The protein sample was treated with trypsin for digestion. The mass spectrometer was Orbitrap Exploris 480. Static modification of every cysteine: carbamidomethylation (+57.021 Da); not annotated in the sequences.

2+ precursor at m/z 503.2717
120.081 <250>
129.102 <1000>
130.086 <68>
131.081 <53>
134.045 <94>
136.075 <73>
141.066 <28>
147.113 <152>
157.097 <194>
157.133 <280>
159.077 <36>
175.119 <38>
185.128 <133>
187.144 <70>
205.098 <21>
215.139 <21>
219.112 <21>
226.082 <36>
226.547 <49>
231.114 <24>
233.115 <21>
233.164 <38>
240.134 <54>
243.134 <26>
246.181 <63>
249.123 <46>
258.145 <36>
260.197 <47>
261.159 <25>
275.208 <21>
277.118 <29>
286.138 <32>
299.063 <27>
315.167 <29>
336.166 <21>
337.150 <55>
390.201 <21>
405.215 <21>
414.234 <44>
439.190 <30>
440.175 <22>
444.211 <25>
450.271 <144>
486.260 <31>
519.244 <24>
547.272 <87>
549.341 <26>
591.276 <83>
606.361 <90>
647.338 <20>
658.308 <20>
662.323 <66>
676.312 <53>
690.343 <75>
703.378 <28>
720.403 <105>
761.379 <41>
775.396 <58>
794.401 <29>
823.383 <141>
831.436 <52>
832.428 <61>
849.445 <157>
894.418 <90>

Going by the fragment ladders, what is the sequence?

Since the precursor at m/z 503.2717 has charge 2+, its neutral mass is 1004.529 Da.

The y ions, taken from the C-terminus, build up from water plus a proton (19.018):
y1 147.113: +128.095 = K
y2 246.181: +99.068 = V
y4 450.271: +204.090 = maybe F + G; order not shown
y5 549.341: +99.070 = V
y6 606.361: +57.020 = G
y7 720.403: +114.042 = N
y8 849.445: +129.042 = E
Final y -> MH+: 156.09 = maybe R, or G + V; order not shown

b ions, from the N-terminus, starting at a proton (1.007):
b ion 157.097: +156.090 = maybe R, or G + V; order not shown
b ion 286.138: +129.041 = E

From these steps alone: (156.090 Da)ENGV(204.090 Da)VK.

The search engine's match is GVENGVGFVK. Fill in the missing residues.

Gap 156.090 -> GV (156.090)
Gap 204.090 -> GF (204.090)
Peptide mass: 1004.529 Da (calculated).

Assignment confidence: firm
Identified fragments: 129.102: a_2 | 120.081: imm F | 157.097: b_2 | 849.445: y_8 | 147.113: y_1 | 450.271: y_4 | 720.403: y_7 | 606.361: y_6 | 130.086: y_1-NH3 | 246.181: y_2 | 831.436: y_8-H2O | 258.145: a_3 | 286.138: b_3 | 439.190: b_5-H2O | 703.378: y_7-NH3 | 549.341: y_5 | 440.175: b_5-NH3 | 205.098: int. GF